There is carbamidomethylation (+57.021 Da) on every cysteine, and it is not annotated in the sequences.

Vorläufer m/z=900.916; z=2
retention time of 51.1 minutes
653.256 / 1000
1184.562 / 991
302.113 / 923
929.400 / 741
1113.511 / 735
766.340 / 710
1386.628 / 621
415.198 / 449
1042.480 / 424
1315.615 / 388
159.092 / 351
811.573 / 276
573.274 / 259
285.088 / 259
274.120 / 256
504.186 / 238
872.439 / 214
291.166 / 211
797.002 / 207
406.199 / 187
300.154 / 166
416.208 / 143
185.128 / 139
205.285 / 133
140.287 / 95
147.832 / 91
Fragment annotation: 291.166 [y3]; 406.199 [y4]; 653.256 [y6]; 766.340 [y7]; 929.400 [y8]; 1042.480 [y9]; 1113.511 [y10]; 1184.562 [y11]; 1315.615 [y12]; 1386.628 [y13]; 302.113 [b2]; 415.198 [b3]; 872.439 [b8]; 274.120 [a2]; 185.128 [int(IA)]; 300.154 [int(DIA)]; 159.092 [W immonium]
Shortlist:
1) WDIAMAALYLSCDSGK | 99%
PTMs: only the fixed ones
Formula: C79H121N19O25S2
Calculated mass: 1799.8222 Da
Intensity explained: 83%
Cleavages seen: 11 of 15
Precursor neutral mass: 1799.817 Da

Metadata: In terms of species, the sample is from Arabidopsis thaliana. Protein cleavage by trypsin.